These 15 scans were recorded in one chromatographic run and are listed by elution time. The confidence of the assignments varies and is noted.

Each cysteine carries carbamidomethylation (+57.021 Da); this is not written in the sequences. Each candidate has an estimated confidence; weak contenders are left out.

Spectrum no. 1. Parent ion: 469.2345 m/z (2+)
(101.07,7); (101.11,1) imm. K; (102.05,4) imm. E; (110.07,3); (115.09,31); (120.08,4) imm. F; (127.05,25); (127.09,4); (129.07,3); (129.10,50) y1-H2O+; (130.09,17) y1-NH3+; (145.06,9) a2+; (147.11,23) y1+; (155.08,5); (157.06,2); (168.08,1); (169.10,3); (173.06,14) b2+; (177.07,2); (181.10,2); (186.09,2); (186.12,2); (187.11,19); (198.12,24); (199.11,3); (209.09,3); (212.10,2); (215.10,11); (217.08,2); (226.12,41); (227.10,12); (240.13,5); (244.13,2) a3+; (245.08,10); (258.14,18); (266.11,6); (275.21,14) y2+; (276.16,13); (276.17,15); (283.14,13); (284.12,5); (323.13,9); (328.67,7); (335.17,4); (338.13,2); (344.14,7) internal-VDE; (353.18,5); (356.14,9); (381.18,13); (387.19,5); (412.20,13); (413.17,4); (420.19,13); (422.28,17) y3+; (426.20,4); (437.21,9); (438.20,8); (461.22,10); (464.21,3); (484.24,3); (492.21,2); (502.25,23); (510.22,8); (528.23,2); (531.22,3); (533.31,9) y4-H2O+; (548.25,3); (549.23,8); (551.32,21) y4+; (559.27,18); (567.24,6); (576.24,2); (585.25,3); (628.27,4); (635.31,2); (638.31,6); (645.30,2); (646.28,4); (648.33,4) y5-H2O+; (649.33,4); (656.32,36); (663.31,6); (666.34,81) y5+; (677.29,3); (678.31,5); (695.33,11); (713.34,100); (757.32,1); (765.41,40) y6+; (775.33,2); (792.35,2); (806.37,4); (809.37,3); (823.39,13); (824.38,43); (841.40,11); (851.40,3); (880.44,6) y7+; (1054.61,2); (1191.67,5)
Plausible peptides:
  GDVDEFKK (almost certain)
Modified residues: none
Mass error: -0.9 ppm
Neutral mass: 936.454 Da

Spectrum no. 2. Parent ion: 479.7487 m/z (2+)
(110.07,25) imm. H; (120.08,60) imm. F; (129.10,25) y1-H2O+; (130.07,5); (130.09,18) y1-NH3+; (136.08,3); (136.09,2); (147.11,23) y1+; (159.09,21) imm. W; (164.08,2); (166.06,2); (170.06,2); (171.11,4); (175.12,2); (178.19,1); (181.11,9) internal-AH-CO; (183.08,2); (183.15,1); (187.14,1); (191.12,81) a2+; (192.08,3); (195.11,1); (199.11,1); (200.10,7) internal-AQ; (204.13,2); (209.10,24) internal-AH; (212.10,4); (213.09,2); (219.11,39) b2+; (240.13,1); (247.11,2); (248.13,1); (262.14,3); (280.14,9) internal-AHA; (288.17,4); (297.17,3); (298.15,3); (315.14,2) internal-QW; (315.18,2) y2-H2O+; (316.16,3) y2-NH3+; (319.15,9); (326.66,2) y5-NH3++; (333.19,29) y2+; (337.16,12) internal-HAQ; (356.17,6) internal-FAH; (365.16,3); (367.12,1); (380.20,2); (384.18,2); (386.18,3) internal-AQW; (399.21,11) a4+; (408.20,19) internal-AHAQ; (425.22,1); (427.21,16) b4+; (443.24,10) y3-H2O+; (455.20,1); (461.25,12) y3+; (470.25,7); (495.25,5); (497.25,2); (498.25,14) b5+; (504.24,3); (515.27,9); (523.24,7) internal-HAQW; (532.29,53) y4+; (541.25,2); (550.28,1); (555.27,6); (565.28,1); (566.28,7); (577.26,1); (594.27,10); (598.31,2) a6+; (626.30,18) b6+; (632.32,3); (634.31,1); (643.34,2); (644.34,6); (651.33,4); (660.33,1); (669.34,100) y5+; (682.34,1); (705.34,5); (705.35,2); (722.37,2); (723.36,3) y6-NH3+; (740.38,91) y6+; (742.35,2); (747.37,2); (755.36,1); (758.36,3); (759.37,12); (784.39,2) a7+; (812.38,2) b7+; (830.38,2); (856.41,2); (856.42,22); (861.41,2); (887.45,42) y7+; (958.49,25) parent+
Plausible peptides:
  AFAHAQWK (almost certain)
Modified residues: none
Mass error: +0.8 ppm
Neutral mass: 957.483 Da

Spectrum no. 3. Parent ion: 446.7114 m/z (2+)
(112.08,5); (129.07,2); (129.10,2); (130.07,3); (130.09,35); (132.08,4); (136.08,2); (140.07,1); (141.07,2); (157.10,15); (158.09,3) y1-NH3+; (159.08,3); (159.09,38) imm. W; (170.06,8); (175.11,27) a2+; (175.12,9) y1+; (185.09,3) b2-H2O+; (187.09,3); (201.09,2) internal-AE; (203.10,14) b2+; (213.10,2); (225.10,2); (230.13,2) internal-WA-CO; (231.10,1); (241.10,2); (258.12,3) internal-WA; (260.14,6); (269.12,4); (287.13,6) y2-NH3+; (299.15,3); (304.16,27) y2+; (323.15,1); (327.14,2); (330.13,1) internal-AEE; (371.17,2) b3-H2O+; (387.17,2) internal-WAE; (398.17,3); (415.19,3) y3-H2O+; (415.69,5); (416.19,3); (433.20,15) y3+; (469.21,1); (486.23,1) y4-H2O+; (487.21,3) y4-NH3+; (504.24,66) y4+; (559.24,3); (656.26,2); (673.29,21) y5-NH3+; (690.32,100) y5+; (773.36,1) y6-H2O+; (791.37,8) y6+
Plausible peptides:
  TTWAEER (almost certain)
Modified residues: none
Mass error: -0.4 ppm
Neutral mass: 891.408 Da

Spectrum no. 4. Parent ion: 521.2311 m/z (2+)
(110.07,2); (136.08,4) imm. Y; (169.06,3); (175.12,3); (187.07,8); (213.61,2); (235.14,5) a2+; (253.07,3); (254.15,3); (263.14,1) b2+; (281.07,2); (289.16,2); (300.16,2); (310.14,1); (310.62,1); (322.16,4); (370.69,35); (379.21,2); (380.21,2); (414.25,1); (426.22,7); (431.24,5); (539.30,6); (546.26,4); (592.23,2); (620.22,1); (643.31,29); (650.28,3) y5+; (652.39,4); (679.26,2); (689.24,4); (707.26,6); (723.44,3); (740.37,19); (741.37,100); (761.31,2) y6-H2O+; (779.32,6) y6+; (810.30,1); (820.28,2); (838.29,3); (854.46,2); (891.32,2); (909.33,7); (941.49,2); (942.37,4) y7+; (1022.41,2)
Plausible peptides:
  VYEMEQDK (highly likely)
Modified residues: none
Mass error: -0.8 ppm
Neutral mass: 1040.448 Da

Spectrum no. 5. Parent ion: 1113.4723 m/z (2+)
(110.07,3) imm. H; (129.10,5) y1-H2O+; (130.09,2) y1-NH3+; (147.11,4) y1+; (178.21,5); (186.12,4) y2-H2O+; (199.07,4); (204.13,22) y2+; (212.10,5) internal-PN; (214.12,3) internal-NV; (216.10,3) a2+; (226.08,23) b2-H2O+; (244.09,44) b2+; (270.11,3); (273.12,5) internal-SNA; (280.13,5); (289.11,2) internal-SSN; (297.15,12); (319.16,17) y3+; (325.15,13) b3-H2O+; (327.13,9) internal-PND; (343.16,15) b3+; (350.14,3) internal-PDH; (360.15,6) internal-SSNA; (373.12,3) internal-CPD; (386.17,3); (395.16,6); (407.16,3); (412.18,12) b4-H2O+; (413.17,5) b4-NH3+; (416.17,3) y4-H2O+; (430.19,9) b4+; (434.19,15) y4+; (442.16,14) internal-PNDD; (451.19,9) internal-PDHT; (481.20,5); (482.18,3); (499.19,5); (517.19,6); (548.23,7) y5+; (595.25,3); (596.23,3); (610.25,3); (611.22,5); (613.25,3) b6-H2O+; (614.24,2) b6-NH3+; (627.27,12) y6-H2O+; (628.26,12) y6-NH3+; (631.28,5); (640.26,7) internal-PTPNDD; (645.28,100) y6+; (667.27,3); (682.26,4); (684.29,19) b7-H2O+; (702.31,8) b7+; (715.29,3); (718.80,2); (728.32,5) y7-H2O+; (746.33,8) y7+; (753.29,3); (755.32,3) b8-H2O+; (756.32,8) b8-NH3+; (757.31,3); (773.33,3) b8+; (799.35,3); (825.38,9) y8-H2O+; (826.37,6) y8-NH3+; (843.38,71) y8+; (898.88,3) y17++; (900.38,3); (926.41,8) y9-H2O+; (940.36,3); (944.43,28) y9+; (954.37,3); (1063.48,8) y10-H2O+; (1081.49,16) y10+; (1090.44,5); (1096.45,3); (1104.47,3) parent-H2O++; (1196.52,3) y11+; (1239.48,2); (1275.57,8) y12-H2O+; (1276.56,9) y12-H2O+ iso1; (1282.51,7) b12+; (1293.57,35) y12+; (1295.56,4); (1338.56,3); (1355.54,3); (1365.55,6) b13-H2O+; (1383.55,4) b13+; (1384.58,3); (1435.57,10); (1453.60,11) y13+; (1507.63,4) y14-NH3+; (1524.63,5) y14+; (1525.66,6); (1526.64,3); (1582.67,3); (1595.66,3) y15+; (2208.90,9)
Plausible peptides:
  ENVSSNAACPDHTPTPNDDGK (almost certain)
Modified residues: only the fixed ones
Mass error: +0.4 ppm
Neutral mass: 2224.930 Da

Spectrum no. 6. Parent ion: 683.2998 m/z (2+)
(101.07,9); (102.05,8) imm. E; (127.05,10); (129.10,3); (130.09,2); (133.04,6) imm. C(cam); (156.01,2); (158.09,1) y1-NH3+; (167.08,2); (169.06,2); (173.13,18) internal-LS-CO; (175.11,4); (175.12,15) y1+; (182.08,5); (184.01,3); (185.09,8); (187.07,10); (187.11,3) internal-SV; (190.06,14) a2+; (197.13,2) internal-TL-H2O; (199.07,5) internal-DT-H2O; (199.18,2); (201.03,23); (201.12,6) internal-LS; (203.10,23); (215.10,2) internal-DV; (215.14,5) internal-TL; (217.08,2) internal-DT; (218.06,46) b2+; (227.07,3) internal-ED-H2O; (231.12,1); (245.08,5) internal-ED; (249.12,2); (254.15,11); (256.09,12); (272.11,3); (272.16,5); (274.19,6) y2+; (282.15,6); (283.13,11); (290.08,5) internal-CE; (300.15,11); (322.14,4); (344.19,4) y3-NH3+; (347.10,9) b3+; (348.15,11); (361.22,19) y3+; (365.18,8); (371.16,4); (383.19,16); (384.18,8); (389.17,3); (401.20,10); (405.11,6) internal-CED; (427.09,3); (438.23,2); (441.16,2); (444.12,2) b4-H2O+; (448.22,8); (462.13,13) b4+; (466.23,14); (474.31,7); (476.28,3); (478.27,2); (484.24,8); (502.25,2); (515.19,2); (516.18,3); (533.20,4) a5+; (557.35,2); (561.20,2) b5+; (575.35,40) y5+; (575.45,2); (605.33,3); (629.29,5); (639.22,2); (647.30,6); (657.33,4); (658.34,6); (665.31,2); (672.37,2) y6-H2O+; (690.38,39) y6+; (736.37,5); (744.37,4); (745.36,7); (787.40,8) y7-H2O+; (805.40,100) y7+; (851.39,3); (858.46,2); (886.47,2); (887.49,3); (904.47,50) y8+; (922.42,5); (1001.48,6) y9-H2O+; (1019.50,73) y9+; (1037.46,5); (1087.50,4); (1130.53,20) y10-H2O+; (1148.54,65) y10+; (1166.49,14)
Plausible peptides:
  GCEDVDDTLSVR (almost certain)
Modified residues: only the fixed ones
Mass error: -2.0 ppm
Neutral mass: 1364.585 Da

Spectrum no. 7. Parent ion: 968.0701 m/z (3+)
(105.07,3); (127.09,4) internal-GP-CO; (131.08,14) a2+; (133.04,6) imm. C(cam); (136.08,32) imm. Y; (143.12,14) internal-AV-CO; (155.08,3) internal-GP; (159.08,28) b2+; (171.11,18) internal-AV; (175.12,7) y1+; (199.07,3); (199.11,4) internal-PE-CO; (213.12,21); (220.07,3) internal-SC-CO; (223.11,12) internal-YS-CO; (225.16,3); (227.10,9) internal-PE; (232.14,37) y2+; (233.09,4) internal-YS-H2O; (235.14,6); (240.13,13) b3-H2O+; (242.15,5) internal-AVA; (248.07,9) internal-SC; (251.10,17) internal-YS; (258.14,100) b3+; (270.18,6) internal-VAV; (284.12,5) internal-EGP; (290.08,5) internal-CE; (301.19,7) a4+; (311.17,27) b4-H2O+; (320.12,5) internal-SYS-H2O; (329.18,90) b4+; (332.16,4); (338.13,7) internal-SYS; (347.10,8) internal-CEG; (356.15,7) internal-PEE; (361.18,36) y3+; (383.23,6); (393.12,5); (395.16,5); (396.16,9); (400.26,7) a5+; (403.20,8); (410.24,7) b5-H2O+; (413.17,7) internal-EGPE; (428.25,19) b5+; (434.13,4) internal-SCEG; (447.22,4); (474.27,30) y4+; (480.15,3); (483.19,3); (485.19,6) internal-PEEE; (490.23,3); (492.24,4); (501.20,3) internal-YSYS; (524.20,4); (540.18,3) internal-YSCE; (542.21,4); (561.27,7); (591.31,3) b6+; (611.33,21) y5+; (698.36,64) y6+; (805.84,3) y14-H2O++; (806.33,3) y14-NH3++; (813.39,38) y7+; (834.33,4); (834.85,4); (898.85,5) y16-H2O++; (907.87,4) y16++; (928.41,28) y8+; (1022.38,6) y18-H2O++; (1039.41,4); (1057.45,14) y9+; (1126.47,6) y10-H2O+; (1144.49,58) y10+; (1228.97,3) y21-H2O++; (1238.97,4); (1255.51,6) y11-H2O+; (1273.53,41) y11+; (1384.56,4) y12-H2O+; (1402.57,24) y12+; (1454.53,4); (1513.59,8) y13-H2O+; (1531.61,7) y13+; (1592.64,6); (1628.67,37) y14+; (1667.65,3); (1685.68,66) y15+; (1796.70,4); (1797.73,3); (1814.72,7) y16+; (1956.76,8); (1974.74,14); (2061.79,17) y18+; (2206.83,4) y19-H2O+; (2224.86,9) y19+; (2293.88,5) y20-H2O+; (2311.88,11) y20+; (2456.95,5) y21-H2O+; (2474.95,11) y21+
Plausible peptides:
  SAVAVYSYSCEGPEEESEDDSHLEGR (almost certain)
Modified residues: only the fixed ones
Mass error: +0.1 ppm
Neutral mass: 2901.188 Da

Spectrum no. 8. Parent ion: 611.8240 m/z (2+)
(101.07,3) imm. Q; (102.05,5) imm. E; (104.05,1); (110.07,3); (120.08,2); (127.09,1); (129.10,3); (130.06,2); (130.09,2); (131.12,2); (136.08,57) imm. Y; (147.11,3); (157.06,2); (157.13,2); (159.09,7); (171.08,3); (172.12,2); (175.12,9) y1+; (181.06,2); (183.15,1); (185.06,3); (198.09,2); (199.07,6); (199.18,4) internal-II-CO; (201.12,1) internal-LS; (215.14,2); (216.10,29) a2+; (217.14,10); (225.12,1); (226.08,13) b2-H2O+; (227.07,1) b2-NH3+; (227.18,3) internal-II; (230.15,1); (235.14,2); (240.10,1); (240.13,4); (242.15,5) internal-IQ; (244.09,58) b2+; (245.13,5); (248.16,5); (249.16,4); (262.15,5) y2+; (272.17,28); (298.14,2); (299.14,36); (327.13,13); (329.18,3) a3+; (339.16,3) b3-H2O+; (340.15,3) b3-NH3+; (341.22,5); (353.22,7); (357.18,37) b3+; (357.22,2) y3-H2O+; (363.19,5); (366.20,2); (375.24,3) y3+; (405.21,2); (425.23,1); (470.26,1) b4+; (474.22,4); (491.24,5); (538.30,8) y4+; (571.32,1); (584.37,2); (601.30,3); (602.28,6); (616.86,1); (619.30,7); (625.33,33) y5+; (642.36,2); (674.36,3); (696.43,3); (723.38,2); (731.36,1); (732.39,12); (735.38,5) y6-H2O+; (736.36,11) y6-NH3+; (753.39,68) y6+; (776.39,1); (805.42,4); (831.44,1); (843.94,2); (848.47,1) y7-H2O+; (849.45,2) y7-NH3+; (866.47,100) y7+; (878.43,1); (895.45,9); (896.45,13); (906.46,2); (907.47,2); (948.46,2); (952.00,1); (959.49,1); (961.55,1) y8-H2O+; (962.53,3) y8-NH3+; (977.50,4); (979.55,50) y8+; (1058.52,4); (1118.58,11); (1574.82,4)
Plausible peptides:
  NEIIQSYLSR (almost certain)
Modified residues: none
Mass error: -1.6 ppm
Neutral mass: 1221.633 Da

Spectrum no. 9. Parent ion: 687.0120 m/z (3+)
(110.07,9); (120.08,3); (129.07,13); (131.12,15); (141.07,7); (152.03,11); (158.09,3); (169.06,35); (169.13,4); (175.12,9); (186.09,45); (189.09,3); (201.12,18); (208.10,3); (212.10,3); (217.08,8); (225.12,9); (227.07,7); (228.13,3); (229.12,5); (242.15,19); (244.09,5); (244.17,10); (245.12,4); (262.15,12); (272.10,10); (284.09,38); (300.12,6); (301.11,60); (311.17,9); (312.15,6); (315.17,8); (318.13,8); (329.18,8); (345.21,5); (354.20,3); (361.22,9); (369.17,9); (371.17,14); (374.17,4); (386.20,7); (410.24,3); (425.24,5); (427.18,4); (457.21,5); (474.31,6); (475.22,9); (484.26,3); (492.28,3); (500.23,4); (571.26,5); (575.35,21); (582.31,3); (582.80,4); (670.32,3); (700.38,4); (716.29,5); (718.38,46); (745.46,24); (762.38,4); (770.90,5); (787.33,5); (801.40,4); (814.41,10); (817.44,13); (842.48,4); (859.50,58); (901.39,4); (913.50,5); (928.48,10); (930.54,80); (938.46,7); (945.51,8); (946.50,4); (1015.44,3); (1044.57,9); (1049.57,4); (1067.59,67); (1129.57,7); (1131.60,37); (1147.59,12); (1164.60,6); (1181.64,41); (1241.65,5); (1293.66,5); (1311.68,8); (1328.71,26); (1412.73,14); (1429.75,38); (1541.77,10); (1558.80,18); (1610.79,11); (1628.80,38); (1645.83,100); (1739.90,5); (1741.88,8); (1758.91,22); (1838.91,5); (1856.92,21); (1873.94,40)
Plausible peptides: unknown
Neutral mass: 2058.014 Da

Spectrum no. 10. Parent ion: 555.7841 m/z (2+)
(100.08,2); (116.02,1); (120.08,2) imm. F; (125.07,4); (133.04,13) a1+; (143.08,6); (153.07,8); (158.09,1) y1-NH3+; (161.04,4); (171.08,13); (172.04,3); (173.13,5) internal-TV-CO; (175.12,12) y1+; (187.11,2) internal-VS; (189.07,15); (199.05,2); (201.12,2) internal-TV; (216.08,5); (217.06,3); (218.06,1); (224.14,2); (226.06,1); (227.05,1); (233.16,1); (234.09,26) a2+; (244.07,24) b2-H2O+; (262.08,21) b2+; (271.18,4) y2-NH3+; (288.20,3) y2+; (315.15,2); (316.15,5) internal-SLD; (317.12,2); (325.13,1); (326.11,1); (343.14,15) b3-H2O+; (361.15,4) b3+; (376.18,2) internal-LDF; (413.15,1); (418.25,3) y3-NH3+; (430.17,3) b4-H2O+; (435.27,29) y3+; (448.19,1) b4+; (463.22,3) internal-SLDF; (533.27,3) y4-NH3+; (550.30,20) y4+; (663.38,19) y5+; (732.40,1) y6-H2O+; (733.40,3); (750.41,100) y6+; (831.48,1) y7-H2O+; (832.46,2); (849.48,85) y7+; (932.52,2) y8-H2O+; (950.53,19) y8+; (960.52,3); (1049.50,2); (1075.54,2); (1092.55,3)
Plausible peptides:
  CTVSLDFIR (almost certain)
Modified residues: only the fixed ones
Mass error: -0.3 ppm
Neutral mass: 1109.554 Da

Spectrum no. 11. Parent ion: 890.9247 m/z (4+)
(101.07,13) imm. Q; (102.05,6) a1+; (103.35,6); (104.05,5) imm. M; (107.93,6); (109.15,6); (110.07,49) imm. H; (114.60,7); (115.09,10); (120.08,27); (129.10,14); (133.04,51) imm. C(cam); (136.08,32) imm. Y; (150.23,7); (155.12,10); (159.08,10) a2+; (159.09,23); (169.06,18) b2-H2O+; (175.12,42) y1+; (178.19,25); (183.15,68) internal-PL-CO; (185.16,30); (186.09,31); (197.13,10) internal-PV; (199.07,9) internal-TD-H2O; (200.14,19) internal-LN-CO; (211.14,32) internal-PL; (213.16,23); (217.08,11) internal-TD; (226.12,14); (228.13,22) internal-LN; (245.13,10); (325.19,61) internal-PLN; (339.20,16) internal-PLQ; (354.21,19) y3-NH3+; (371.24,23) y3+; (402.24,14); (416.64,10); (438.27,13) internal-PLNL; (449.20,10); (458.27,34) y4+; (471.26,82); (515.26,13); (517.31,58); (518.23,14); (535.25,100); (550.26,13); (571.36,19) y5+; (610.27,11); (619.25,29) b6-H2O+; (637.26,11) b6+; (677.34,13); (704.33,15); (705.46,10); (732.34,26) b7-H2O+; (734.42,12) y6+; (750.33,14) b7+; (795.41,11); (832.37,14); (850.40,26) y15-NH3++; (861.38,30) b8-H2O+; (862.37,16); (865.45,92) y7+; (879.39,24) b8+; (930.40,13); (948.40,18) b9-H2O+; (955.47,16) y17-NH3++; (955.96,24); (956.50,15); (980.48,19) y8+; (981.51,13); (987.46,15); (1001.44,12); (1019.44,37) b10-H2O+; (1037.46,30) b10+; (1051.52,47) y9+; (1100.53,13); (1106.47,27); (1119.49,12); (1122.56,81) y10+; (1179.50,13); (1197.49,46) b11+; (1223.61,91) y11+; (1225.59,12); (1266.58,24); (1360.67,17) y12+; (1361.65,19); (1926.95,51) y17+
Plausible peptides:
  EGPTDHLESACPLNLPLQNNHTAADMYLSPVR (almost certain)
Modified residues: only the fixed ones
Mass error: -3.6 ppm
Neutral mass: 3559.670 Da

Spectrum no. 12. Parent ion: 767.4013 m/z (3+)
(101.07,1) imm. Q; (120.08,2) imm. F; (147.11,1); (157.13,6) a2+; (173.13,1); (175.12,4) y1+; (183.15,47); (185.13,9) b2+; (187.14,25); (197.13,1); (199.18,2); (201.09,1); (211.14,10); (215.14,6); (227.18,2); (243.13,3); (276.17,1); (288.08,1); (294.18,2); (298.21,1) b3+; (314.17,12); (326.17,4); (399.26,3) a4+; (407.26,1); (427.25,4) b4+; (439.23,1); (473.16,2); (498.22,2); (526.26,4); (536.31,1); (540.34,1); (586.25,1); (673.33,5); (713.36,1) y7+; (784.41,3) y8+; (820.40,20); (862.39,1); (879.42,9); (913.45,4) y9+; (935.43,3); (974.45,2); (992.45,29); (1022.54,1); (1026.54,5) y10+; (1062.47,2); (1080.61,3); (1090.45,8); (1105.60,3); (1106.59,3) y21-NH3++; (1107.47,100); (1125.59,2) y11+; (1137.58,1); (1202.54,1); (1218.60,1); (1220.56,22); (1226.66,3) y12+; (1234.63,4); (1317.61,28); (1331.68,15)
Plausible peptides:
  ALLEQGFTDVTVLEASSHIGGR (highly likely)
Modified residues: none
Mass error: +0.5 ppm
Neutral mass: 2299.182 Da

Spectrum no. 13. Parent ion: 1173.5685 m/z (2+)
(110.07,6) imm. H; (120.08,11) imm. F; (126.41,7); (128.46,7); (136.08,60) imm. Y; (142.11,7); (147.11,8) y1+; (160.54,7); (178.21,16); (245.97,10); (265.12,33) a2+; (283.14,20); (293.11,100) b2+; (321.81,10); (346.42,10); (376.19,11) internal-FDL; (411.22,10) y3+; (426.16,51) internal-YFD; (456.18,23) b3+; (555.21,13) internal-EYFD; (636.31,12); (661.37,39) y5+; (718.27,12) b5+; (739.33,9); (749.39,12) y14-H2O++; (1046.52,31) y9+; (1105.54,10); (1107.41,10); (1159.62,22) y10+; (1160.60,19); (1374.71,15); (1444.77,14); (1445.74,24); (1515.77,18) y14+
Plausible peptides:
  YEYFDLAADVLAENAHLTYK (highly likely)
Modified residues: none
Mass error: +0.4 ppm
Neutral mass: 2345.122 Da

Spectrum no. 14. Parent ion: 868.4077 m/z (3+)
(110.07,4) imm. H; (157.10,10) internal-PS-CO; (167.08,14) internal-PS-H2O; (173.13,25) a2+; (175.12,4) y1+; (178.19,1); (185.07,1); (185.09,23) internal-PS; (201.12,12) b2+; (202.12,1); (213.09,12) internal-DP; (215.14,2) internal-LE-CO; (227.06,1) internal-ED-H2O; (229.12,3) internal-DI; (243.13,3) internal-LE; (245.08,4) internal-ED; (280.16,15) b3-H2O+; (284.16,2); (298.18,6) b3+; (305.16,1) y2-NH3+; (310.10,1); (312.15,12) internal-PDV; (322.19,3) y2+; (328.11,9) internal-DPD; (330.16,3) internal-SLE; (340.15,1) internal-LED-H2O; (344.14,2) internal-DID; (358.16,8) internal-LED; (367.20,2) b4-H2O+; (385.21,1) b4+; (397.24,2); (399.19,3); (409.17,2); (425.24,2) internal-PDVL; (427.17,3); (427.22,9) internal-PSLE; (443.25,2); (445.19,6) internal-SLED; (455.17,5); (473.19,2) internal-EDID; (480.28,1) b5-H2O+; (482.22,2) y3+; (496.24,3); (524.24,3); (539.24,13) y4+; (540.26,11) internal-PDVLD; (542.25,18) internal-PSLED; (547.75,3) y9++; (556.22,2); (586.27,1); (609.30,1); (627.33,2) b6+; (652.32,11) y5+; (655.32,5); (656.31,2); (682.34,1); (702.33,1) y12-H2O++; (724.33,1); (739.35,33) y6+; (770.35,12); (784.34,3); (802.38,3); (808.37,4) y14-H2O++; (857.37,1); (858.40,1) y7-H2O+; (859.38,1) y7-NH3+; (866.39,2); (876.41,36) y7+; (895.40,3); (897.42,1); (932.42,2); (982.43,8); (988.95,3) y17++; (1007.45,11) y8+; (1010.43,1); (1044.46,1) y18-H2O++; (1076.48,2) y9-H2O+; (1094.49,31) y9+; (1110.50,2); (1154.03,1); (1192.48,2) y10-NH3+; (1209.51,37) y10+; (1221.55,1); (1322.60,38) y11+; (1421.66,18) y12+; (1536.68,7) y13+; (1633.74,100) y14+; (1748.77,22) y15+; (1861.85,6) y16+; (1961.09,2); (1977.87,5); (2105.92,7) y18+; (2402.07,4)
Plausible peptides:
  SLPSLEDIDPDVLDSMHSLGCFR (almost certain)
Modified residues: only the fixed ones
Mass error: -1.2 ppm
Neutral mass: 2602.201 Da

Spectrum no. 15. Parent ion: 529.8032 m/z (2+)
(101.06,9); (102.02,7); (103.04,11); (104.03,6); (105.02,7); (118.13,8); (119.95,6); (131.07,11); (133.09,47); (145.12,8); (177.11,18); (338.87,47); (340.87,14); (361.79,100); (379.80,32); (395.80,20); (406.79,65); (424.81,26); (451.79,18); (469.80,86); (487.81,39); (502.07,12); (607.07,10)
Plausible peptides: no confident match
Neutral mass: 1057.592 Da

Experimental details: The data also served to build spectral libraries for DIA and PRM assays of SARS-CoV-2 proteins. The digest was prepared with trypsin. Data were collected on Orbitrap Fusion Lumos.